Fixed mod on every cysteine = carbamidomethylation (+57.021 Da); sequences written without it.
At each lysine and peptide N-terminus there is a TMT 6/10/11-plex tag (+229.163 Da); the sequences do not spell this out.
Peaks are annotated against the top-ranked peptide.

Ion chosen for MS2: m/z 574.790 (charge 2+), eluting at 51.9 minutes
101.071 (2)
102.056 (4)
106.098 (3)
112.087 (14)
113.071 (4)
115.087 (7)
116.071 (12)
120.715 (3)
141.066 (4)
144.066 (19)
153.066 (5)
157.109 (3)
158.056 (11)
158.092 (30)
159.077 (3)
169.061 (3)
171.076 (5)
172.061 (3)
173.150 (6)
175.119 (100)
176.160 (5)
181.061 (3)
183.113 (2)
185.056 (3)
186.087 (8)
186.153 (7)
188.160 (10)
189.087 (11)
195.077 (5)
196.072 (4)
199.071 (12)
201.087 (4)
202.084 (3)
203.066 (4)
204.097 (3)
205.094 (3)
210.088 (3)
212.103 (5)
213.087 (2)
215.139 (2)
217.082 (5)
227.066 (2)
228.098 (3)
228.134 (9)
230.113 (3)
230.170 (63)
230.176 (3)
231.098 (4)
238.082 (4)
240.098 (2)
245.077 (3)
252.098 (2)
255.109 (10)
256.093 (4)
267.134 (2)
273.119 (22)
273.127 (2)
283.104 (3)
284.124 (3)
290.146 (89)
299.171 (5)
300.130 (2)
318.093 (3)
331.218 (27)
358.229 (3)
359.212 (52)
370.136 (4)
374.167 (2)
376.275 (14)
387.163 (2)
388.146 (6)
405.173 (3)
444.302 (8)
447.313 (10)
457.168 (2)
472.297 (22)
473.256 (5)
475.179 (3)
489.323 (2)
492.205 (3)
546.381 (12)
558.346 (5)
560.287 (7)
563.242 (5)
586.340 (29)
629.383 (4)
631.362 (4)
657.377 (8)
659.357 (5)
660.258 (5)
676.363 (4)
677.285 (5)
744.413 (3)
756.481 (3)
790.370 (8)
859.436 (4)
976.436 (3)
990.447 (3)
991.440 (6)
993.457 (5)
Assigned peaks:
mz,ion
175.119,y(1) +R
290.146,y(2) +D
405.173,y(3) +D
492.205,y(4) +S
563.242,y(5) +A
677.285,y(6) +N
790.370,y(7) +I
359.212,b(1) +E
472.297,b(2) +I
586.340,b(3) +N
657.377,b(4) +A
744.413,b(5) +S
859.436,b(6) +D
157.109,y(1)-H2O
158.092,y(1)-NH3
273.119,y(2)-NH3
387.163,y(3)-H2O
388.146,y(3)-NH3
475.179,y(4)-NH3
660.258,y(6)-NH3
331.218,a(1)
444.302,a(2)
558.346,a(3)
629.383,a(4)
141.066,internal AS-H2O
159.077,internal AS
185.056,internal SD-H2O
186.087,internal NA
203.066,internal SD
228.134,internal IN
299.171,internal INA
318.093,internal SDD
102.056,imm(E)
112.087,imm(R-NH3)
230.170,cleaved tag
Interpretation: EINASDDR
Chance of being right: 55%
Other contenders: ELNASDDR, probability 45%
Leucine and isoleucine cannot be told apart here.
Measured neutral mass: 1147.565 Da

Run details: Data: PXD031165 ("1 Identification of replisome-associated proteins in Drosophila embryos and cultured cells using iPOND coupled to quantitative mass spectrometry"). Taxon: Drosophila melanogaster. Sample details: material: whole embryos; time: 3-5 h after egg laying (post-MZT); extract: iPOND streptavidin pull-down of EdU-labelled nascent chromatin; multiplexed conditions: EdU pulse and thymidine chase replicates. enzyme=trypsin. Fragmentation mode: HCD.